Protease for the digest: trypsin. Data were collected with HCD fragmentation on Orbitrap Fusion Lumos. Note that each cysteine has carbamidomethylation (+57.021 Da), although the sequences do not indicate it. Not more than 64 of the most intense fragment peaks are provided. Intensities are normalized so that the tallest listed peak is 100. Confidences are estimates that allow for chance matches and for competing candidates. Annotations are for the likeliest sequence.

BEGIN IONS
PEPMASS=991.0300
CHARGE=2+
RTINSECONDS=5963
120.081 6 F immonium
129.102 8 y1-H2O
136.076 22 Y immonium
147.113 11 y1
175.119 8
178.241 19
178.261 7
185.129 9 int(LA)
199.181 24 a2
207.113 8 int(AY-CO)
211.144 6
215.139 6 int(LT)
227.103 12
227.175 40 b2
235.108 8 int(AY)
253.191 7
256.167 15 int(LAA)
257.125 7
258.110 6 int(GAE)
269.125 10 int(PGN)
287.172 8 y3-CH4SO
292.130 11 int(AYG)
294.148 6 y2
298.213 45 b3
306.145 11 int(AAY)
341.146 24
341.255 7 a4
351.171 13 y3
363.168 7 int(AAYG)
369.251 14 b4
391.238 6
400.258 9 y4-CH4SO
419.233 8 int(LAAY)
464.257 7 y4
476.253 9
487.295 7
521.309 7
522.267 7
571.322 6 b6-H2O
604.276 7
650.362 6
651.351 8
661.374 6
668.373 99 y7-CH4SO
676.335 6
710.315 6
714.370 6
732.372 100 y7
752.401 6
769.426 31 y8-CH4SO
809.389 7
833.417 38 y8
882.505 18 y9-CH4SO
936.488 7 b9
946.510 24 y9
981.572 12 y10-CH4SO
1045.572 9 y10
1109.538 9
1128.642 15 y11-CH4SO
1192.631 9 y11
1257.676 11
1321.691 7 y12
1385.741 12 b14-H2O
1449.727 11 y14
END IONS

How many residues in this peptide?
19 amino acid residues.

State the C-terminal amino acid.
Lysine, written K.

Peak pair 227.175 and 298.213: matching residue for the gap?
Observed difference: 71.038. Matching residue: alanine (A). Residue mass: 71.037.

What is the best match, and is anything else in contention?
1. LLAAYGAEFVLTPGNLGM(ox)K, probability 0.99

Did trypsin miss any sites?
No missed sites.

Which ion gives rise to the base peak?
The peak at m/z 732.372 belongs to y7, i.e. the last 7 residues (PGNLGMK), charge 1+.

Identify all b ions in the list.
b2, b3, b4 and b9.